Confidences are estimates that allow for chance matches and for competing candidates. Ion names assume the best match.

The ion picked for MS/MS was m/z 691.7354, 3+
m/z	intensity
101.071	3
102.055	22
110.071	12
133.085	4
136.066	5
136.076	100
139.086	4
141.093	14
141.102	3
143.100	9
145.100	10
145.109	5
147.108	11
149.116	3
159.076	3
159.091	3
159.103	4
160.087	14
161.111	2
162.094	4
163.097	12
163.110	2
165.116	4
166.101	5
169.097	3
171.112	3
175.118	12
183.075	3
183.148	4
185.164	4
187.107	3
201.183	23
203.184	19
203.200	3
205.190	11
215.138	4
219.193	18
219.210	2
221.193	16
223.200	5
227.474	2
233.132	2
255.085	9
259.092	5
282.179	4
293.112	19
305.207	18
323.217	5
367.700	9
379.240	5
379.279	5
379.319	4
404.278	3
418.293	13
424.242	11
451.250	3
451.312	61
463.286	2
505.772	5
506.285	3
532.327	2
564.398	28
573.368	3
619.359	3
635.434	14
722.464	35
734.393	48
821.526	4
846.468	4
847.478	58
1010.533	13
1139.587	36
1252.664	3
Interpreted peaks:
102.06: imm. E
136.08: imm. Y
159.08: int(SA)
169.10: int(VS-H2O)
187.11: int(VS)
293.11: int(YE)
451.31: y1
506.29: b3
532.33: y7(2+)
564.40: y2
619.36: b4
635.43: y3
722.46: y4
734.39: b5
821.53: y5
847.48: b6
1010.53: b7
1139.59: b8
1252.66: b9
Call: [iTRAQ8plex]-GGSLDLYELVSAIK[iTRAQ8plex]
Conf.: very strong, 99%
Next best: none
Modifications: an iTRAQ 8-plex tag on the N-terminus and an iTRAQ 8-plex tag on K14
Monoisotopic mass: 2072.1979 Da
Precursor error: -6.5 ppm
Explained intensity: 55%
Backbone bonds with an ion: 11 of 13
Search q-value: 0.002
Species: Microcystis aeruginosa
Precursor neutral mass: 2072.184 Da

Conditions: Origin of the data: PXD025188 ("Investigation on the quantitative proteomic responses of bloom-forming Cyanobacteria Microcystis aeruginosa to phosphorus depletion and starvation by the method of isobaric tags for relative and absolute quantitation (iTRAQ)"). Derived from Microcystis aeruginosa. The sample: strain: FACHB-905; material: cells; medium: BG-11 with varied phosphorus; time: 7 days; mixed conditions: phosphorus 5.4 mg/L (2 replicates), 0.054 mg/L (3 replicates), 0 mg/L (3 replicates); fraction: SCX fraction 9. The protein sample was treated with trypsin for digestion. Acquisition: HCD on Q Exactive HF.